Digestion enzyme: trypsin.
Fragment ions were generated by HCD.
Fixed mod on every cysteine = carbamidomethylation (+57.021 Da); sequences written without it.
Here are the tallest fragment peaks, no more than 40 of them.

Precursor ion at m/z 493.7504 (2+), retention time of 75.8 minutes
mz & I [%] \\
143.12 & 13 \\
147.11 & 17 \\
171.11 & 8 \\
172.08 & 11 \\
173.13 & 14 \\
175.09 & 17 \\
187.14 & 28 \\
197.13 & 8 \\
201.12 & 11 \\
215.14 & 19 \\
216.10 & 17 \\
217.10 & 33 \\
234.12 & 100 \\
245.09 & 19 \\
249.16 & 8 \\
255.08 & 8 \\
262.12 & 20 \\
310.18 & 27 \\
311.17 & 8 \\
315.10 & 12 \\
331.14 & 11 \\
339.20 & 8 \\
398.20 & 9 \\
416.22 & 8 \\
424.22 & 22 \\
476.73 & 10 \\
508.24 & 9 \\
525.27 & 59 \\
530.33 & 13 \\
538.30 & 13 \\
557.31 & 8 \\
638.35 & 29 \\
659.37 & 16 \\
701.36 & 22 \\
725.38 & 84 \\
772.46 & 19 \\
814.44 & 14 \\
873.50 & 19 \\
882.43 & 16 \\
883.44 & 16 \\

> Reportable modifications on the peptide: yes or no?
No, none.

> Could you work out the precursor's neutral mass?
985.486 Da, which is the difference m/z − 1.00728 multiplied by 2.

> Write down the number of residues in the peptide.
Length: 8 residues.

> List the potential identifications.
NFSITNYK
Estimated probability: 99%

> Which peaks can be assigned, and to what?
234.12 = a2; 725.38 = y6; 525.27 = y4; 638.35 = y5; 310.18 = y2; 424.22 = y3; 262.12 = b2; 245.09 = b2-NH3; 147.11 = y1; 216.10 = int. TN; 173.13 = int. SI-CO; 201.12 = int. SI; 331.14 = b3-H2O; 508.24 = y4-NH3; 416.22 = int. SITN
Another precursor seems to contribute: ITLEAQALK (2+), giving 215.14 = b2; 530.33 = y5; 659.37 = y6; 772.46 = y7; 873.50 = y8